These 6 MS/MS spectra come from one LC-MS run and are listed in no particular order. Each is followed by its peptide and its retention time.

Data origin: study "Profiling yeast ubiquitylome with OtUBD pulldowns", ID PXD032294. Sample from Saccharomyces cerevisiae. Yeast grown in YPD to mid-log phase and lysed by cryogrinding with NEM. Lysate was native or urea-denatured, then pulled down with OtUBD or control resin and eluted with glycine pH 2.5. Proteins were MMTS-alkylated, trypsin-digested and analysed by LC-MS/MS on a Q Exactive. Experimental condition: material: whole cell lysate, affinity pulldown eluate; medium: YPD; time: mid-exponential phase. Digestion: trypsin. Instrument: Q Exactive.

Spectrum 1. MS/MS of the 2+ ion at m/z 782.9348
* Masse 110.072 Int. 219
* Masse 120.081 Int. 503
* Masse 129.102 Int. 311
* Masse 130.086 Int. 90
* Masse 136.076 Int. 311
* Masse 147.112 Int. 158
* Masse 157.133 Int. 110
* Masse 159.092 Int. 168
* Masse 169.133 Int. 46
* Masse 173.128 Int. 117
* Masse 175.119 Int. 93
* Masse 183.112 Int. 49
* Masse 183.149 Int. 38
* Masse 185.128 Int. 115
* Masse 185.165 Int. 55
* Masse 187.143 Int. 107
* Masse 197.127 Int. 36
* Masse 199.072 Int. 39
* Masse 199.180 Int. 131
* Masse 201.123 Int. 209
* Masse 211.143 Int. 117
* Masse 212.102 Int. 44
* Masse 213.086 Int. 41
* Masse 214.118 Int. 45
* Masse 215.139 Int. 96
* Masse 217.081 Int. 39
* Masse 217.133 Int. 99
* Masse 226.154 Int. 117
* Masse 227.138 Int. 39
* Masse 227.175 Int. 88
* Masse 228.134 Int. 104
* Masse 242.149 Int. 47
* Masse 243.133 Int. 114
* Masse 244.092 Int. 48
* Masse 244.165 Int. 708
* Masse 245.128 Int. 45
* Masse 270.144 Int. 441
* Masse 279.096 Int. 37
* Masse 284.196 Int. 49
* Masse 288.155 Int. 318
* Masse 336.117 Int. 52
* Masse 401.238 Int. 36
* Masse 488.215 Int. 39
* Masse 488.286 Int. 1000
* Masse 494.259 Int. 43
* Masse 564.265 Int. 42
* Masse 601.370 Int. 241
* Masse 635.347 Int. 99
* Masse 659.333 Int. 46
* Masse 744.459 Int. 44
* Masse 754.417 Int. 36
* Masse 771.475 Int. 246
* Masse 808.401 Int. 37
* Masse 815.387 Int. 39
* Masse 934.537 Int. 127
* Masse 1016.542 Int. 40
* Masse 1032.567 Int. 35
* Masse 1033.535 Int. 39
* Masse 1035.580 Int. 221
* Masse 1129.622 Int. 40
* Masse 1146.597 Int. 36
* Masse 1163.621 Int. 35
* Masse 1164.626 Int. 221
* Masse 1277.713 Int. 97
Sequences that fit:
1. SSILETYGIIPFPK	98%
Fragment assignments: 147.11 [y1]; 244.17 [y2]; 488.29 [y4]; 601.37 [y5]; 771.48 [y7]; 934.54 [y8]; 1035.58 [y9]; 1164.63 [y10]; 1277.71 [y11]; 288.16 [b3]; 401.24 [b4]; 129.10 [y1-H2O]; 130.09 [y1-NH3]; 226.15 [y2-H2O]; 227.14 [y2-NH3]; 270.14 [b3-H2O]; 173.13 [internal SI-CO]; 183.11 [internal SI-H2O]; 183.15 [internal IP-CO]; 199.18 [internal IL-CO]; 201.12 [internal SI]; 211.14 [internal IP]; 215.14 [internal LE-CO]; 217.13 [internal PF-CO]; 227.18 [internal IL]; 243.13 [internal LE]; 245.13 [internal PF]; 284.20 [internal GII]; 120.08 [immonium F]; 136.08 [immonium Y]
tR = 156.7 min

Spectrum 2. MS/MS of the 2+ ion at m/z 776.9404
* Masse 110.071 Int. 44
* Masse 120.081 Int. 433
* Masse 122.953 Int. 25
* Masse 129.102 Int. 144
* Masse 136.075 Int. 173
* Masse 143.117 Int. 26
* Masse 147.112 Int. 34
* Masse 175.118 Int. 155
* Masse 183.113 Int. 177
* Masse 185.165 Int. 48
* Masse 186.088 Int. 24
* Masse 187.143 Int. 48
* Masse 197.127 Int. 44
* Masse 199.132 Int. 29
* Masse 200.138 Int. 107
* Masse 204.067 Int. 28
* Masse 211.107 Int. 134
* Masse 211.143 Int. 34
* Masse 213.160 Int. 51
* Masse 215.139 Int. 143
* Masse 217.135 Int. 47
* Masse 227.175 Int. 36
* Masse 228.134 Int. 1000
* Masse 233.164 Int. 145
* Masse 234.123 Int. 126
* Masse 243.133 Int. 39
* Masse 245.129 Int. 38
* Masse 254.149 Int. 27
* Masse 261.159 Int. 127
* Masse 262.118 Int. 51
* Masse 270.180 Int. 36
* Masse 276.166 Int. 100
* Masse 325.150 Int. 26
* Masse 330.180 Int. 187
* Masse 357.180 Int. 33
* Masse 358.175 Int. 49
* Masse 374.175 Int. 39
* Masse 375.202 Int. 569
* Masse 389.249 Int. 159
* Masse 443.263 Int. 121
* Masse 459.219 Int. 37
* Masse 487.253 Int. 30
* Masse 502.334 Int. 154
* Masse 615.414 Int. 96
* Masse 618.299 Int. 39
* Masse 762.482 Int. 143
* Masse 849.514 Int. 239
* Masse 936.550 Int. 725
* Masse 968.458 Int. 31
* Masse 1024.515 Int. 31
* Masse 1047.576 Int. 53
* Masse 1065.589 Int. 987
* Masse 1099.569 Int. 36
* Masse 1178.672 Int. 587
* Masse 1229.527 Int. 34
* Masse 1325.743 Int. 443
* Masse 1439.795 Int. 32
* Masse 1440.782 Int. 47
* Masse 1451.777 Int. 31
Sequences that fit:
1. INFLESSFLLLTR	99%
Fragment assignments: 175.12 [y1]; 276.17 [y2]; 389.25 [y3]; 502.33 [y4]; 615.41 [y5]; 762.48 [y6]; 849.51 [y7]; 936.55 [y8]; 1065.59 [y9]; 1178.67 [y10]; 1325.74 [y11]; 1439.80 [y12]; 228.13 [b2]; 375.20 [b3]; 1047.58 [y9-H2O]; 211.11 [b2-NH3]; 358.18 [b3-NH3]; 200.14 [a2]; 187.14 [internal LT-CO]; 197.13 [internal LT-H2O]; 215.14 [internal LT]; 227.18 [internal LL]; 233.16 [internal FL-CO]; 234.12 [internal NF-CO]; 243.13 [internal LE]; 261.16 [internal FL]; 262.12 [internal NF]; 120.08 [immonium F]
tR = 168.0 min

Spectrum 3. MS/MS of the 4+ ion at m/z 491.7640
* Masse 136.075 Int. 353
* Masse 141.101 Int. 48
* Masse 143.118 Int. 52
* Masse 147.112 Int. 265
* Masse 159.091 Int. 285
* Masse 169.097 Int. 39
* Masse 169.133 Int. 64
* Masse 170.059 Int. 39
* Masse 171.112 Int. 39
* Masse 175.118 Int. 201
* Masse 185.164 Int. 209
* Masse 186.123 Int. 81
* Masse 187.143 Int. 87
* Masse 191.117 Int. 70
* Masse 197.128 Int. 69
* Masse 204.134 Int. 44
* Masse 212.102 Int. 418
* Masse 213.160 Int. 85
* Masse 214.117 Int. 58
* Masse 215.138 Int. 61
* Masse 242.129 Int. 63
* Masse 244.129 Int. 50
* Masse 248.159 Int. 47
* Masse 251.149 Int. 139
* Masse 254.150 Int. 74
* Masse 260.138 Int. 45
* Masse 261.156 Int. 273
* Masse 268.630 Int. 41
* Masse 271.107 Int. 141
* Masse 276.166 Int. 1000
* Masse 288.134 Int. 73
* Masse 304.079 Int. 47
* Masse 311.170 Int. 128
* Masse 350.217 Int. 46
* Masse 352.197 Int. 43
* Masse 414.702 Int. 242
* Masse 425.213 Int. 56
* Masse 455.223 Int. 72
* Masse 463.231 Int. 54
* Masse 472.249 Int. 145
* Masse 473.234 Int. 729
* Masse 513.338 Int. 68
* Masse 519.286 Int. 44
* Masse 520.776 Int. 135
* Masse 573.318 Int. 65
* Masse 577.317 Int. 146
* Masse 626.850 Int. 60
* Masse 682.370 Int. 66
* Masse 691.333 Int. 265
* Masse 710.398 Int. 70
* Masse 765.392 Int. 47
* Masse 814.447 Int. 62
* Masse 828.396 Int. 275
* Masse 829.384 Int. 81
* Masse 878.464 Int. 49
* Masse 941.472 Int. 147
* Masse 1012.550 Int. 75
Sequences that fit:
1. WTPNVNVLVLHGDKDTR	99%
Fragment assignments: 175.12 [y1]; 276.17 [y2]; 519.29 [y4]; 691.33 [y6]; 828.40 [y7]; 414.70 [y7++]; 941.47 [y8]; 520.78 [y9++]; 577.32 [y10++]; 626.85 [y11++]; 288.13 [b2]; 260.14 [a2]; 311.17 [internal PNV]; 350.22 [internal VLH]; 425.21 [internal PNVN]; 159.09 [immonium W]
tR = 109.1 min

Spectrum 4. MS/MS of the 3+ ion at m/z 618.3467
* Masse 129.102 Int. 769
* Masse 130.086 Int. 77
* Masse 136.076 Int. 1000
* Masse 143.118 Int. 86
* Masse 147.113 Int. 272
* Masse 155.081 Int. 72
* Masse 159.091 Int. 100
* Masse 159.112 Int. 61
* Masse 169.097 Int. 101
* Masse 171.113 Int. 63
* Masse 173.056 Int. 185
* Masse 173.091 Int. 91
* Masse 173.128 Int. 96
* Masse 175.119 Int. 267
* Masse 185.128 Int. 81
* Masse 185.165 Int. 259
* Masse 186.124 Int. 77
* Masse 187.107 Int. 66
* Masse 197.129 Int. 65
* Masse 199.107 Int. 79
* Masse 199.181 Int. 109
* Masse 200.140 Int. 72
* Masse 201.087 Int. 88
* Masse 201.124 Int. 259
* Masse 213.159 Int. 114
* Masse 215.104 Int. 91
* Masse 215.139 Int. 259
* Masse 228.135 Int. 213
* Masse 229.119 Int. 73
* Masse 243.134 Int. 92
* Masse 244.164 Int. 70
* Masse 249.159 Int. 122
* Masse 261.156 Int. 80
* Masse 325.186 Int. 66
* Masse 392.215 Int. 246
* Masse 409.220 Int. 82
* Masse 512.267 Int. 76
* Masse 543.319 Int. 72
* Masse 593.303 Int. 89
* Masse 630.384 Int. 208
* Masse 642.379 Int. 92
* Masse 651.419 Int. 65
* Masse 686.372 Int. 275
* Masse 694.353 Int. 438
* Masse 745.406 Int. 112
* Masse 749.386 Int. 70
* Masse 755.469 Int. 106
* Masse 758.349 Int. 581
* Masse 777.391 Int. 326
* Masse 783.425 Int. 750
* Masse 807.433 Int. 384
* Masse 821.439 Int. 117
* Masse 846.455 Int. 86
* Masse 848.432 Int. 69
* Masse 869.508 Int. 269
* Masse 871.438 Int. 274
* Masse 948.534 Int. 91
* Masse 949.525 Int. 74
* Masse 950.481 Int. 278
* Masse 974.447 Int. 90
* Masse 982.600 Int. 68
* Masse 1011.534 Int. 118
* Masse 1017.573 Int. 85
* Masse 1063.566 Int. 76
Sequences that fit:
1. TKAEIVLNILTTM[Oxidation]FSR	99%
Fragment assignments: 175.12 [y1]; 409.22 [y3]; 758.35 [y6]; 871.44 [y7]; 543.32 [b5]; 642.38 [b6]; 755.47 [b7]; 869.51 [b8]; 982.60 [b9]; 593.30 [y5-CH4SO]; 694.35 [y6-CH4SO]; 807.43 [y7-CH4SO]
tR = 152.7 min

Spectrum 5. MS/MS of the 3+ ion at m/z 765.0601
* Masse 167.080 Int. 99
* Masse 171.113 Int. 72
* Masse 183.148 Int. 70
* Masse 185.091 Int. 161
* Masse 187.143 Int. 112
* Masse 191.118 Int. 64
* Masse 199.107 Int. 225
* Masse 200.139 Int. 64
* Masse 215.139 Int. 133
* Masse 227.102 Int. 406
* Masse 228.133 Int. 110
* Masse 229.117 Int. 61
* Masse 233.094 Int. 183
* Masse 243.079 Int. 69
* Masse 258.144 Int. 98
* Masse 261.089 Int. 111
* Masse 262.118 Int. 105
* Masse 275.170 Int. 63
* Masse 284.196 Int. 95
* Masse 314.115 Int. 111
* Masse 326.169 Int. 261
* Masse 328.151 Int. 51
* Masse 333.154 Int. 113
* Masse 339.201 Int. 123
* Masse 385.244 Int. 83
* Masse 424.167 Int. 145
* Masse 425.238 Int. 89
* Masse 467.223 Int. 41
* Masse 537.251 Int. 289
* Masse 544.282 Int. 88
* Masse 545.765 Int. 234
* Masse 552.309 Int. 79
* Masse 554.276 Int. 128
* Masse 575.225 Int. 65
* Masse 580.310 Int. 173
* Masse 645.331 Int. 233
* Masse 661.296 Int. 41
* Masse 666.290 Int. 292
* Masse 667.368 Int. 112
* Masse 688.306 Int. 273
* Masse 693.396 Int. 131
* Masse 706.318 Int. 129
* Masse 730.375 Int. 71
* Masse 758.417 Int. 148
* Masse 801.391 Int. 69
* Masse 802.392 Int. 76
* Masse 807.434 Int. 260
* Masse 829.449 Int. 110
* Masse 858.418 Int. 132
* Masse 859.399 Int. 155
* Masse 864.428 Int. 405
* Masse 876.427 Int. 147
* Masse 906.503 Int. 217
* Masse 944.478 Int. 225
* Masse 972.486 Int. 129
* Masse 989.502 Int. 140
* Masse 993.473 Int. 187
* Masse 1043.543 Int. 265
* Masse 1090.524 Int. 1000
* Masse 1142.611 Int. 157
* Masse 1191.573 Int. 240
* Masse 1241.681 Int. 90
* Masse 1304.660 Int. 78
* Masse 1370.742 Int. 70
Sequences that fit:
1. EMAFNLLGLLTPEVVELC[Methylthio]QK	99%
Fragment assignments: 275.17 [y2]; 424.17 [y3]; 537.25 [y4]; 666.29 [y5]; 864.43 [y7]; 993.47 [y8]; 1090.52 [y9]; 545.77 [y9++]; 1191.57 [y10]; 1304.66 [y11]; 261.09 [b2]; 706.32 [b6]; 876.43 [b8]; 989.50 [b9]; 258.14 [y2-NH3]; 243.08 [b2-H2O]; 314.12 [b3-H2O]; 575.23 [b5-H2O]; 688.31 [b6-H2O]; 801.39 [b7-H2O]; 858.42 [b8-H2O]; 859.40 [b8-NH3]; 972.49 [b9-NH3]; 233.09 [a2]; 171.11 [internal LG]; 187.14 [internal LT-CO]; 199.11 [internal TP]; 200.14 [internal NL-CO]; 215.14 [internal LT]; 227.10 [internal PE]; 228.13 [internal NL]; 229.12 [internal EV]; 262.12 [internal FN]; 284.20 [internal LLG]; 326.17 [internal PEV]; 328.15 [internal TPE]; 333.15 [internal AFN]; 385.24 [internal GLLT]; 425.24 [internal PEVV]; 554.28 [internal PEVVE]; 667.37 [internal PEVVEL]
tR = 175.0 min

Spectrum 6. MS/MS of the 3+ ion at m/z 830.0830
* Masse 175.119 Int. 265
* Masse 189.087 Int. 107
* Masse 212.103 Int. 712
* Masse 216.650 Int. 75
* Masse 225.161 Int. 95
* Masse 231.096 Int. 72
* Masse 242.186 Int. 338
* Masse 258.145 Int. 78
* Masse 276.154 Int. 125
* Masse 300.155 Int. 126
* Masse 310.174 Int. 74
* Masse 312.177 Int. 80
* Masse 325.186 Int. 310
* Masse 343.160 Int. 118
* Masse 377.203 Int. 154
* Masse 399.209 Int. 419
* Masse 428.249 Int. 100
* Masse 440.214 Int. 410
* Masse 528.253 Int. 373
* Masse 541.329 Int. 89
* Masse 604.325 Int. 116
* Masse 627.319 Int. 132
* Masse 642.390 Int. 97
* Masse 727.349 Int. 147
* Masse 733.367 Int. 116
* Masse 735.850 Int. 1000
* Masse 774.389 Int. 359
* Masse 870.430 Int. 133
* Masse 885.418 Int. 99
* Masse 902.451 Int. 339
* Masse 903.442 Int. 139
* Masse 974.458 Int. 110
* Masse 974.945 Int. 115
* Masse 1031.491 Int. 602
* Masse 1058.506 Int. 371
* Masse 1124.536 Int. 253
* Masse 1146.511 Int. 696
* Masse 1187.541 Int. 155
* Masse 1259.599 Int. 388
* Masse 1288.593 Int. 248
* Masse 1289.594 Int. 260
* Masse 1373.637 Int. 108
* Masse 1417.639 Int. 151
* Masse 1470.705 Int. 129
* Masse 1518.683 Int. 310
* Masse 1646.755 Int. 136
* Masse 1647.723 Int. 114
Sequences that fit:
1. LKGEITSLQTETESTHENLTEK	99%
Fragment assignments: 276.15 [y2]; 377.20 [y3]; 604.33 [y5]; 733.37 [y6]; 870.43 [y7]; 1058.51 [y9]; 1187.54 [y10]; 1288.59 [y11]; 1417.64 [y12]; 1518.68 [y13]; 1646.76 [y14]; 974.46 [y17++]; 242.19 [b2]; 428.25 [b4]; 541.33 [b5]; 642.39 [b6]; 258.15 [y2-H2O]; 225.16 [b2-NH3]; 300.16 [internal GEI]; 1289.59 [y11 isotope]
tR = 78.5 min